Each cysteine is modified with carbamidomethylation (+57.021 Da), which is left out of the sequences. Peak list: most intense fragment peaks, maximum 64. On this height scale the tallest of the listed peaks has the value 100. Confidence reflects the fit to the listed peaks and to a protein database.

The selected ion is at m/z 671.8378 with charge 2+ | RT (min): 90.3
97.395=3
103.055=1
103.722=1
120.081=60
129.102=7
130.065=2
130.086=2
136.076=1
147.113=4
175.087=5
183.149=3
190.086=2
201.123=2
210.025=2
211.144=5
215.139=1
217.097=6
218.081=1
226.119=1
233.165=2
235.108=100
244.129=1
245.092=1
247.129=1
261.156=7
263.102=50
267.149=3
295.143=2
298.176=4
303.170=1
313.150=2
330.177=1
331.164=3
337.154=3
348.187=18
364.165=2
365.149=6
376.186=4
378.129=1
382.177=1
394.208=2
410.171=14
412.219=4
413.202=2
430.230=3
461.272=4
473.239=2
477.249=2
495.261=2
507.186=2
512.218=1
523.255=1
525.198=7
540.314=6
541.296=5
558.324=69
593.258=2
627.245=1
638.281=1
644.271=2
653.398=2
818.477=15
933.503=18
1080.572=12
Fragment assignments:
120.081: F immonium
129.102: y1-H2O+
130.086: y1-NH3+
147.113: y1+
183.149: internal LP-CO
201.123: internal LS
211.144: internal LP
235.108: a2+
244.129: y2-NH3+
245.092: b2-H2O+
261.156: y2+
263.102: b2+
267.149: internal FF-CO
295.143: internal FF
298.176: internal PLS
330.177: y3-H2O+
331.164: y3-NH3+
348.187: y3+
376.186: internal DFL
382.177: a3+
410.171: b3+
412.219: internal PLSN
461.272: y4+
473.239: internal DFLP
507.186: b4-H2O+
523.255: internal FDFL
525.198: b4+
540.314: y5-H2O+
541.296: y5-NH3+
558.324: y5+
653.398: y6-H2O+
818.477: y7+
933.503: y8+
1080.572: y9+
Putative IDs:
#1 DFFDFLPLSNK: 0.99
Modified residues: none; Precursor mass error: +0.4 ppm; Explained intensity: 87%; Bonds covered: 8 of 10; Protein's organism: Porites lobata; Residues the ladder does not order: D1-F2, F5-L6

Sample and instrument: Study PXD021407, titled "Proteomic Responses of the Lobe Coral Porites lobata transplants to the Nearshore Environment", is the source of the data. The analysed material came from Porites lobata. Conditions of this sample: material: coral fragment; extract: host S9 post-mitochondrial protein fraction, tryptic digest. Peptides were produced with trypsin as the protease. Instrument: Q Exactive, HCD.